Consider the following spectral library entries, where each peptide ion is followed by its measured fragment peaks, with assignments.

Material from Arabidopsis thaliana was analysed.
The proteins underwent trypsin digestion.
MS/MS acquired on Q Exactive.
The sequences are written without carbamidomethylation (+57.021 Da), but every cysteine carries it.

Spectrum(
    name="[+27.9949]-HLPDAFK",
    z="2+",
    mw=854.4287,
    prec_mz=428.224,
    mzs=[120.082,129.103,130.087,136.076,138.067,143.119,147.114,149.046,166.062,166.628,173.129,175.120,183.150,185.093,185.166,191.119,199.182,213.088,223.156,240.137,251.151,260.198,261.136,276.171,279.147,284.125,294.182,341.018,357.250,359.030,365.220,385.188,397.209,402.248,403.198,419.218,431.193,449.203,463.223,473.215,480.247,491.228,496.246,498.274,516.274,534.270,544.249,545.261,559.296,562.265,577.301,577.404,643.325,663.325,664.292,690.386],
    intensities=[34,32,23,2,11,3,26,1,100,1,1,2,3,1,3,3,1,11,9,1,19,3,10,2,23,32,11,2,3,18,17,1,2,3,11,4,7,2,1,5,5,6,1,1,1,1,6,1,2,6,34,1,3,3,2,8],
    ion=["F immonium","y1-H2O","y1-NH3","","a1","","y1","","b1","","","","","int(PD-CO)","","","","int(PD)","","","a2","","b2-H2O","y2-H2O","b2","int(PDA)","y2","","","","y3","","int(LPDA)","","","precursor-H2O 2+","int(PDAF)","","y4-NH3","b4-H2O","y4","b4","","","","a5","b5-H2O","","y5-H2O","b5","y5","","","","","y6"]
)
Posterior probability: 0.90

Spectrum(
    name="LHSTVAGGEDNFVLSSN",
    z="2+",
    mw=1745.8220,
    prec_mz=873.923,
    mzs=[120.082,129.103,133.061,136.076,147.114,175.072,175.120,183.114,185.057,185.166,186.088,201.124,202.083,203.068,213.161,220.094,232.142,234.124,251.150,270.146,271.105,289.116,307.126,333.156,361.187,420.211,510.306,520.288,529.312,538.302,541.260,541.753,581.271,585.312,591.327,592.277,600.788,605.786,606.282,609.338,614.786,666.365,708.315,728.340,845.430,852.421,967.448,978.425,1012.463,1051.529,1063.501,1081.499,1099.494,1200.563,1210.538,1228.566,1284.583,1299.650,1309.610,1310.620,1327.631,1415.624,1440.731,1441.714],
    intensities=[81,22,100,12,7,14,27,8,7,7,31,19,35,25,8,87,17,7,37,18,14,22,41,15,6,27,7,19,6,24,24,7,16,7,7,18,19,7,24,30,49,12,7,26,7,20,18,7,16,13,6,59,23,19,16,94,29,13,13,14,81,8,36,22],
    ion=["F immonium","","y1","","","int(SS)","","int(TV-H2O)","","int(VL-CO)","int(AGG)","int(TV)","y2-H2O","y2-NH3","int(VL)","y2","","","b2","","","y3-H2O","y3","","int(NFV)","y4","a5","b5-H2O","","b5","","","","","b6-H2O","","","b12-H2O 2+","b12-NH3 2+","b6","b12 2+","b7","","","","b9","b10","","","","b11-H2O","b11","","a12","b12-H2O","b12","","","b13-H2O","b13-NH3","b13","","b14",""]
)
Posterior probability: 0.99